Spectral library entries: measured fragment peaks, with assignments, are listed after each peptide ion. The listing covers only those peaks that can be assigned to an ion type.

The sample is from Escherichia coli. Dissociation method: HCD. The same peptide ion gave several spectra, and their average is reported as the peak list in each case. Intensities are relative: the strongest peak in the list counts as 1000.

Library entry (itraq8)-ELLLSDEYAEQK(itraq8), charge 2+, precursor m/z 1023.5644
mz:136.0765 | h:133 | ann:imm Y
mz:305.2106 | h:153 | ann:tag ion
mz:406.2608 | h:107 | ann:a1
mz:434.2552 | h:1000 | ann:b1
mz:451.3187 | h:301 | ann:y1
mz:519.3454 | h:116 | ann:a2
mz:547.3403 | h:603 | ann:b2
mz:562.3522 | h:91 | ann:y2-NH3
mz:579.3782 | h:134 | ann:y2
mz:632.4295 | h:106 | ann:a3
mz:660.4247 | h:530 | ann:b3
mz:708.4190 | h:81 | ann:y3
mz:773.5091 | h:260 | ann:b4
mz:779.4584 | h:99 | ann:y4
mz:860.5436 | h:70 | ann:b5
mz:942.5220 | h:65 | ann:y5
mz:975.5707 | h:179 | ann:b6
mz:1071.5643 | h:65 | ann:y6
mz:1104.6128 | h:151 | ann:b7
mz:1267.6796 | h:92 | ann:b8
mz:1273.6270 | h:114 | ann:y8
mz:1338.7194 | h:67 | ann:b9
mz:1386.7081 | h:86 | ann:y9
mz:1467.7607 | h:64 | ann:b10
How sure: 99%

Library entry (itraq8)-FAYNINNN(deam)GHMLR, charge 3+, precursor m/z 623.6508
mz:110.0724 | h:664 | ann:imm H
mz:136.0768 | h:1000 | ann:imm Y
mz:175.1203 | h:412 | ann:y1
mz:278.1151 | h:108 | ann:int YN
mz:288.2054 | h:125 | ann:y2
mz:305.2118 | h:252 | ann:tag ion
mz:419.2476 | h:141 | ann:y3
mz:452.2801 | h:479 | ann:b1
mz:523.3196 | h:577 | ann:b2
mz:613.3292 | h:465 | ann:y5
mz:686.3851 | h:241 | ann:b3
mz:728.3558 | h:152 | ann:y6
mz:800.4286 | h:396 | ann:b4
mz:842.3980 | h:105 | ann:y7
mz:956.4453 | h:135 | ann:y8
How sure: 99%

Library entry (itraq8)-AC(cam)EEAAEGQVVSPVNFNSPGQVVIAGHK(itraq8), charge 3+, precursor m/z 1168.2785
mz:101.0717 | h:234 | ann:imm Q
mz:186.0880 | h:379 | ann:int GQ
mz:201.0872 | h:225 | ann:int EA
mz:262.1196 | h:214 | ann:int NF
mz:283.1413 | h:503 | ann:int PGQ
mz:305.2104 | h:319 | ann:tag ion
mz:311.1725 | h:514 | ann:int PVN
mz:376.2470 | h:516 | ann:b1
mz:382.2099 | h:343 | ann:int PGQV
mz:398.2035 | h:214 | ann:int SPVN
mz:451.3173 | h:852 | ann:y1
mz:645.3990 | h:872 | ann:y3
mz:655.4008 | h:357 | ann:y10++
mz:659.3156 | h:230 | ann:int PVNFNS
mz:665.3206 | h:299 | ann:b3
mz:716.4362 | h:954 | ann:y4
mz:794.3663 | h:637 | ann:b4
mz:829.5216 | h:643 | ann:y5
mz:865.4052 | h:912 | ann:b5
mz:928.5889 | h:636 | ann:y6
mz:936.4397 | h:993 | ann:b6
mz:1027.6538 | h:297 | ann:y7
mz:1065.4841 | h:731 | ann:b7
mz:1122.5045 | h:342 | ann:b8
mz:1250.5629 | h:1000 | ann:b9
mz:1309.7939 | h:915 | ann:y10
mz:1349.6332 | h:782 | ann:b10
mz:1396.8154 | h:271 | ann:y11
mz:1448.7020 | h:765 | ann:b11
mz:1535.7375 | h:442 | ann:b12
How sure: 99%

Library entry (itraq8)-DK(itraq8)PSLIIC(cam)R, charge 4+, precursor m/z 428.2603
mz:158.0935 | h:110 | ann:y1-NH3
mz:175.1201 | h:479 | ann:y1
mz:305.2112 | h:311 | ann:tag ion
mz:318.1247 | h:367 | ann:y2-NH3
mz:335.1513 | h:310 | ann:y2
mz:420.2389 | h:1000 | ann:b1
mz:448.2362 | h:700 | ann:y3
mz:509.8112 | h:280 | ann:b4-H2O++
mz:518.8148 | h:238 | ann:b4++
mz:561.3163 | h:460 | ann:y4
mz:674.4050 | h:200 | ann:y5
mz:761.4386 | h:393 | ann:y6
How sure: 99%

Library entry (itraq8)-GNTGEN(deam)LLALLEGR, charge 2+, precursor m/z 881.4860
mz:158.0937 | h:146 | ann:y1-NH3
mz:175.1202 | h:385 | ann:y1
mz:232.1418 | h:721 | ann:y2
mz:305.2112 | h:238 | ann:tag ion
mz:361.1870 | h:145 | ann:y3
mz:362.2327 | h:396 | ann:b1
mz:474.2707 | h:158 | ann:y4
mz:476.2777 | h:263 | ann:b2
mz:658.3928 | h:184 | ann:y6
mz:763.3913 | h:167 | ann:b5
mz:872.9782 | h:198 | ann:precursor-NH3++
mz:878.4164 | h:480 | ann:b6
mz:884.5615 | h:1000 | ann:y8
mz:991.5005 | h:228 | ann:b7
mz:999.5889 | h:237 | ann:y9
mz:1175.6309 | h:178 | ann:b9
mz:1185.6646 | h:183 | ann:y11
mz:1286.7089 | h:157 | ann:y12
How sure: 99%